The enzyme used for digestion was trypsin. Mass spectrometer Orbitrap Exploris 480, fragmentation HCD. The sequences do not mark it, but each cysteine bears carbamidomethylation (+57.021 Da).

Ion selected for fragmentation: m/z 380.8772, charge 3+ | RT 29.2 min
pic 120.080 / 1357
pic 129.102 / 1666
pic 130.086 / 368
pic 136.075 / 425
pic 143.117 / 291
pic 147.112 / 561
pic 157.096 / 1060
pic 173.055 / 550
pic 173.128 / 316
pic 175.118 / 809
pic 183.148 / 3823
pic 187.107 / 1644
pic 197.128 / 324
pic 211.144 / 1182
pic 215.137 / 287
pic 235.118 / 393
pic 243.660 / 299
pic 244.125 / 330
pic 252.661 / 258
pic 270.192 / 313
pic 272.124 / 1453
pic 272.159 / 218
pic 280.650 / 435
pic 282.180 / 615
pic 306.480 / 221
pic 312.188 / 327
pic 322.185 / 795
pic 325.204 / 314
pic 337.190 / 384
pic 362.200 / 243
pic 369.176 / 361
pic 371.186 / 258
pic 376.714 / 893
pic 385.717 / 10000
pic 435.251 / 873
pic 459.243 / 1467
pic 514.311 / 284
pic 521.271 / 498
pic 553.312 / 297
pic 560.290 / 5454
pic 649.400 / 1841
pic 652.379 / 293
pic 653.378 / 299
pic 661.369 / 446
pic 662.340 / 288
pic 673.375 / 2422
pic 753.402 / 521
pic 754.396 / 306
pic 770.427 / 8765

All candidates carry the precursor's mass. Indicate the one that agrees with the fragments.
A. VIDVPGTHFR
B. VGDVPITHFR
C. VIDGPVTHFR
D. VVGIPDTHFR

VGDVPITHFR, labeled B. Number of matched b and y ions: 6 for A, 14 for B, 6 for C and 6 for D.

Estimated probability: 99%
Peaks accounted for: {"y6++": 385.717, "y6+": 770.427, "y4+": 560.290, "internal-PI-CO": 183.148, "y5+": 673.375, "a2+": 129.102, "y3+": 459.243, "b3+": 272.124, "Imm-F": 120.080, "internal-PI": 211.144, "b2+": 157.096, "y6-H2O++": 376.714, "y7++": 435.251, "y1+": 175.118, "y2+": 322.185, "internal-GD": 173.055, "y6-NH3+": 753.402, "y9++": 521.271, "y4++": 280.650, "y5++": 337.190, "internal-GDVP": 369.176, "a3+": 244.125, "internal-PIT": 312.188, "internal-VP": 197.128, "internal-IT": 215.137, "b4+": 371.186}